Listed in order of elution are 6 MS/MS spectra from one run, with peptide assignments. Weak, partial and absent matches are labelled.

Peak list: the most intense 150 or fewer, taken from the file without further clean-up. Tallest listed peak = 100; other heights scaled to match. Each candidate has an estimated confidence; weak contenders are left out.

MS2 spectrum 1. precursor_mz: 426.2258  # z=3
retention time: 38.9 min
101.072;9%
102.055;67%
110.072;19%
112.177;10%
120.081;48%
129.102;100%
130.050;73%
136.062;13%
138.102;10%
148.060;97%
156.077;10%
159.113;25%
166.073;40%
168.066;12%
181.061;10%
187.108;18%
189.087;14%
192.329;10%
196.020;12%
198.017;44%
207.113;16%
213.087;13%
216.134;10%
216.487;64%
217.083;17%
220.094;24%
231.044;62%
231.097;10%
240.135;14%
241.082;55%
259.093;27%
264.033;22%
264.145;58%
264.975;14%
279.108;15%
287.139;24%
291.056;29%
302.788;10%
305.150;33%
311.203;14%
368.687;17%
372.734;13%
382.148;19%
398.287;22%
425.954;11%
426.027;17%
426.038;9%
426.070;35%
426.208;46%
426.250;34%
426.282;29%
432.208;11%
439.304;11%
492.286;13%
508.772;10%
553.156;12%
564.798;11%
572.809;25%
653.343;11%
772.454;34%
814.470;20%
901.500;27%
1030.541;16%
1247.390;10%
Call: EEEELIDIVGK selected as M+3 (unlikely) / EEEERNKAIR selected as M+3 (unlikely)
Annotation (top candidate): 102.055 is a1, 129.102 is y1-H2O, 187.108 is y2-NH3, 231.097 is a2, 241.082 is b2-H2O, 259.093 is b2, 572.809 is y10 2+

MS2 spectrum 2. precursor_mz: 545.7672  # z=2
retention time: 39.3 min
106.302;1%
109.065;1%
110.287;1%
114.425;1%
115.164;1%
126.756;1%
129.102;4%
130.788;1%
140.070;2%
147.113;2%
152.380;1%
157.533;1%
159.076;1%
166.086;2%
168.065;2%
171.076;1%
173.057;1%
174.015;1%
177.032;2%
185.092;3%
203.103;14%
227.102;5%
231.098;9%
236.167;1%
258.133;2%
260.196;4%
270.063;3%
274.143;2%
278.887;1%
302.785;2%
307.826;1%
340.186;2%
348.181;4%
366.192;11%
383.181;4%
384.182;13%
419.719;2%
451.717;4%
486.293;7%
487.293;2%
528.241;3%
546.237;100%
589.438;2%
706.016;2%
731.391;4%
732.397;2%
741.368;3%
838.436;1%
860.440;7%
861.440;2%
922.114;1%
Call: TEESSAPEIK (confident)
Annotation: 129.102 is y1-H2O, 147.113 is y1, 203.103 is a2, 231.098 is b2, 260.196 is y2, 340.186 is int. PEI, 486.293 is y4, 487.293 is y4 isotope, 731.391 is y7, 732.397 is y7 isotope, 860.440 is y8, 861.440 is y8 isotope

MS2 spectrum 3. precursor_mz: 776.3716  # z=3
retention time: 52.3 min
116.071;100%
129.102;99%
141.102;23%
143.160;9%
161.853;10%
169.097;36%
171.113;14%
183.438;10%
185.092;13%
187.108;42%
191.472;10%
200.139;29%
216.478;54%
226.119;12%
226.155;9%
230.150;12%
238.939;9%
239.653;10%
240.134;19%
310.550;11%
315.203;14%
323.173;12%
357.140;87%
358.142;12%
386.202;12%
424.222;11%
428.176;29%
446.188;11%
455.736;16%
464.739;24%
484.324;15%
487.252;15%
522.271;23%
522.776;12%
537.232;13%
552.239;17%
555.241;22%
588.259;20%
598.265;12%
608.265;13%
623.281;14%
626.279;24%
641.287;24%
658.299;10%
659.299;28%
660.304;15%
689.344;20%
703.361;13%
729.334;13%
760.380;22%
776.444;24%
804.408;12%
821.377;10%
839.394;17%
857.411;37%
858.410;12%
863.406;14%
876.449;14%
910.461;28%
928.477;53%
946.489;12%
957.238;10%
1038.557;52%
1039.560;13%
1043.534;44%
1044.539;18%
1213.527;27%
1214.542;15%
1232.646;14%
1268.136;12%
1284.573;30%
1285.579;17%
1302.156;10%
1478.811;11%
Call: LGGGSTDAPTPSGDAPAATTTDAKAP (probable)
Annotation: 116.071 is y1, 169.097 is y2-H2O, 171.113 is b2, 187.108 is y2, 200.139 is a3, 240.134 is int. APA, 315.203 is y3, 357.140 is int. PSGD, 358.142 is int. PSGD isotope, 386.202 is int. DAKA, 428.176 is int. PSGDA, 464.739 is y10-H2O 2+, 522.271 is y11 2+, 522.776 is y11 2+ isotope, 555.241 is int. PTPSGD, 588.259 is b7, 641.287 is b8-H2O, 659.299 is b8, 660.304 is b8 isotope, 703.361 is y7, 804.408 is y8, 839.394 is b10-H2O, 928.477 is y10-H2O, 946.489 is y10, 1043.534 is y11, 1044.539 is y11 isotope, 1213.527 is b14, 1284.573 is b15, 1285.579 is b15 isotope

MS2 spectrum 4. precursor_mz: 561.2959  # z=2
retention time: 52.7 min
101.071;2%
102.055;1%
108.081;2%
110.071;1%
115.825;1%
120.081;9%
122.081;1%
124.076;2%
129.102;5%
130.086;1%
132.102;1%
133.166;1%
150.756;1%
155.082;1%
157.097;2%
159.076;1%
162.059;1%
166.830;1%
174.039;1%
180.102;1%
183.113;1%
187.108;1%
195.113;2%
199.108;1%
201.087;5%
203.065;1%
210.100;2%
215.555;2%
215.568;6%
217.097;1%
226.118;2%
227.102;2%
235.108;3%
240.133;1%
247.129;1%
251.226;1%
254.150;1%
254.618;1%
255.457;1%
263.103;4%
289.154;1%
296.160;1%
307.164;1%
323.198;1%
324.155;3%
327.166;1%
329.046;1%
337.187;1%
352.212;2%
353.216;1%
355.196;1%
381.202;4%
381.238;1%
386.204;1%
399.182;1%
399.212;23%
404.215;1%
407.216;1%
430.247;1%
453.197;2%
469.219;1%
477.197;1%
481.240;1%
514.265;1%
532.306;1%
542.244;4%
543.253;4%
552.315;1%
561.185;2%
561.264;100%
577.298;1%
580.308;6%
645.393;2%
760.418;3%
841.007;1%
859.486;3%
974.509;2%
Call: FDVDIKEQK (confident)
Annotation: 101.071 is imm Q, 102.055 is imm E, 120.081 is imm F, 129.102 is y1-H2O, 130.086 is y1-NH3, 235.108 is a2, 263.103 is b2, 323.198 is y5 2+, 386.204 is y3-H2O, 404.215 is y3, 430.247 is y7 2+, 477.197 is b4, 532.306 is y4, 645.393 is y5, 760.418 is y6, 859.486 is y7, 974.509 is y8

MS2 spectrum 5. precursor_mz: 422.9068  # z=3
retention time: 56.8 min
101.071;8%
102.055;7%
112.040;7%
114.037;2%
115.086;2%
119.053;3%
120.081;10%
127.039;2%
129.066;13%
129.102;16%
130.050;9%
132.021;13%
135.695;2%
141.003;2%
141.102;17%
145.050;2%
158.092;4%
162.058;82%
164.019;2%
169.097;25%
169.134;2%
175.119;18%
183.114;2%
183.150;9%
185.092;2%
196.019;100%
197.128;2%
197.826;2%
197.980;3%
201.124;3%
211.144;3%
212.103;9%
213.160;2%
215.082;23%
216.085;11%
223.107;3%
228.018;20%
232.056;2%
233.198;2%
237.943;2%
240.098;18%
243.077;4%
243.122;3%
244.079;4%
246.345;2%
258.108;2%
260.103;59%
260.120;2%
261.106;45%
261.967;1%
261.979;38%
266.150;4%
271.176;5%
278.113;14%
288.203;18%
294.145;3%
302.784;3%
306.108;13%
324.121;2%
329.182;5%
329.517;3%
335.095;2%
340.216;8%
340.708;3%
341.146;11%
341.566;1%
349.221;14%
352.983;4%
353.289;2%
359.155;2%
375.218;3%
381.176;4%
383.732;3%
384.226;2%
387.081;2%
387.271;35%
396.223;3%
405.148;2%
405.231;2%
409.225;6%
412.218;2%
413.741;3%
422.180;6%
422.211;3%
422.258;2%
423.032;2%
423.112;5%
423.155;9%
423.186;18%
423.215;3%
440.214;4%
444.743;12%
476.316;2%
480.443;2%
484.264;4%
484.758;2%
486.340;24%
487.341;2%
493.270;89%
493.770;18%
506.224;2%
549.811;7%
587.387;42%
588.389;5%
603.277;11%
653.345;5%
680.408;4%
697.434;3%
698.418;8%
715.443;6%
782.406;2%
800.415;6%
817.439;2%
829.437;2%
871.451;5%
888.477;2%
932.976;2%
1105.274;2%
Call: APIPAFGGGRAPR (probable)
Annotation: 120.081 is imm F, 141.102 is a2, 158.092 is y1-NH3, 169.097 is b2, 175.119 is y1, 329.182 is y10 3+, 329.517 is y10 3+ isotope, 409.225 is y8 2+, 444.743 is y9 2+, 484.758 is y10-NH3 2+, 493.270 is y10 2+, 493.770 is y10 2+ isotope, 549.811 is y11 2+, 653.345 is y7-NH3, 800.415 is y8-NH3, 817.439 is y8, 871.451 is y9-NH3, 888.477 is y9

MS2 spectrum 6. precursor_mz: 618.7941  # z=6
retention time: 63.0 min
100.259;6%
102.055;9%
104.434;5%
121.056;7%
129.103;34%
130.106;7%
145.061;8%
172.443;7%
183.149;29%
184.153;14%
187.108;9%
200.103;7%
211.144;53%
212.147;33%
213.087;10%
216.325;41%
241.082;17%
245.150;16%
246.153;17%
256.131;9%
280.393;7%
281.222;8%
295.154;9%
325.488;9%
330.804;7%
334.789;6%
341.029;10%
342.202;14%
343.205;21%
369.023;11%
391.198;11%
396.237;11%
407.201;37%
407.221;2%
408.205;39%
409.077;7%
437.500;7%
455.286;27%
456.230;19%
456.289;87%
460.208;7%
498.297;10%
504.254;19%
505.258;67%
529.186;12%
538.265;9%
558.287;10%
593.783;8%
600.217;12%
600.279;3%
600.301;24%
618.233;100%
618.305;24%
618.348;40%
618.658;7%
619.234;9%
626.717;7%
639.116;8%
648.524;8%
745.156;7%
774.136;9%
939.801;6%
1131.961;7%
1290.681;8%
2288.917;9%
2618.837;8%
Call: LGTALVQDPQMSPFLDAFSN(deam)PETAEHFTERMAR (unlikely) / LGTALVQDPQ(deam)MSPFLDAFSNPETAEHFTERMAR (unlikely) / LGTALVQ(deam)DPQMSPFLDAFSNPETAEHFTERMAR (unlikely)
Annotation (top candidate): 102.055 is imm E, 246.153 is y2, 456.289 is b5

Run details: The sample analysed here came from Arabidopsis thaliana. Label-free peptidomics compares the endogenous leaf peptidome of wild-type Arabidopsis (Col-0) with a top1top2 thimet oligopeptidase double knockout to find putative TOP substrates in vivo. Three biological replicates per genotype were grown for 6 weeks and leaves harvested. Recorded for this sample: strain: Col-0; material: leaf (rosette); time: 6 weeks; extract: TCA/acetone extract, SCX peptide enrichment. Digest: trypsin. Data acquired on Q Exactive HF-X.